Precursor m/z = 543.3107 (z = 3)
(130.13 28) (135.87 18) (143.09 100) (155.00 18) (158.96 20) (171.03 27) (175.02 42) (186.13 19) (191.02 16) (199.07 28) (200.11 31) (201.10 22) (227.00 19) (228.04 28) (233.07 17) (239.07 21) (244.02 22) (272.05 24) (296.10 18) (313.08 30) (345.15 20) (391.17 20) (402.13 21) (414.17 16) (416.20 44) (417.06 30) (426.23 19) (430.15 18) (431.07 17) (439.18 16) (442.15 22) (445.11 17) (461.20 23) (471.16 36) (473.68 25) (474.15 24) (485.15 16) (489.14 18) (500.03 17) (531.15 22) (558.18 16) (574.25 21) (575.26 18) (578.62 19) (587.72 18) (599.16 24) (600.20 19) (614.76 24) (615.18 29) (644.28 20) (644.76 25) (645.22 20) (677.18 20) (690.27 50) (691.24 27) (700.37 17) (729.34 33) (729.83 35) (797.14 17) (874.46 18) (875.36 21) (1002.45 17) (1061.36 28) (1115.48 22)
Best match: [+42.0106]-ANLIENIGFLTKPR
Assignment confidence: 90%
PTMs: acetylation on the N-terminus
Elemental formula: C74H122N20O21
Theoretical neutral mass: 1626.9093 Da
Explained intensity: 16%
Neutral mass: 1626.910 Da
Matched peaks: y1 (175.02), a2 (200.11), b2 (228.04), y2 (272.05), a3 (313.08), y11+++ (430.15), y10++ (587.72), b11++ (614.76), y11++ (644.76)

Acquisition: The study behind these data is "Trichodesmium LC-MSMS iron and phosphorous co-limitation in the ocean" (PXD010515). Taxon: Trichodesmium erythraeum IMS101. Conditions of this sample: strain: IMS101. Peptides were generated by digestion with trypsin. Spectra were acquired on Orbitrap Fusion. Fragment m/z values are accurate only to about 0.5.